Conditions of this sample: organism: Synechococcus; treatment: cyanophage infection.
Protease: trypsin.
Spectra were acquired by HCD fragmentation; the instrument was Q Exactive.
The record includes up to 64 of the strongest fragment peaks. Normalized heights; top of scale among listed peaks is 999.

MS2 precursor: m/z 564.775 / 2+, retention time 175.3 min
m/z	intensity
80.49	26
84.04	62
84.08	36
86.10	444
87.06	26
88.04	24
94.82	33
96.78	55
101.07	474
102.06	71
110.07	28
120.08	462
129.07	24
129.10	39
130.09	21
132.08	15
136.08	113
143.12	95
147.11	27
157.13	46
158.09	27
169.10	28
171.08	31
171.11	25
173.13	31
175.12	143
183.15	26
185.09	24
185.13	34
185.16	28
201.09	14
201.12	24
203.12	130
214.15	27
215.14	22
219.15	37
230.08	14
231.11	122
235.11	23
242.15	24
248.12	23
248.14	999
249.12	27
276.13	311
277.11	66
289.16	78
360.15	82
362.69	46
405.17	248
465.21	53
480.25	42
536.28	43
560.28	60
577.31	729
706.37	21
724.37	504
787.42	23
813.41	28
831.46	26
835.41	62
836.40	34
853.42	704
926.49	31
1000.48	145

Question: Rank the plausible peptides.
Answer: (+57.02)-AFEFPASFR
Estimated confidence: 85%
Close rivals: something unlisted - 15%

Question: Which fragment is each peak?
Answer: [(175.12, "y1"), (480.25, "y4"), (577.31, "y5"), (289.16, "y5^2"), (724.37, "y6"), (362.69, "y6^2"), (853.42, "y7"), (1000.48, "y8"), (129.07, "b1"), (276.13, "b2"), (405.17, "b3"), (158.09, "y1-NH3"), (560.28, "y5-NH3"), (835.41, "y7-H2O"), (836.40, "y7-NH3"), (101.07, "a1"), (248.14, "a2"), (169.10, "internal-PA"), (235.11, "internal-SF"), (84.04, "E-H2O immonium"), (102.06, "E immonium"), (120.08, "F immonium")]

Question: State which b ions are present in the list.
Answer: b1, b2 and b3.

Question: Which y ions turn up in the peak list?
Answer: y1, y4, y5, y6, y7 and y8.

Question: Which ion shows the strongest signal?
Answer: The signal at m/z 248.14 corresponds to a2, namely the first 2 residues (AF), charge 1+, minus CO.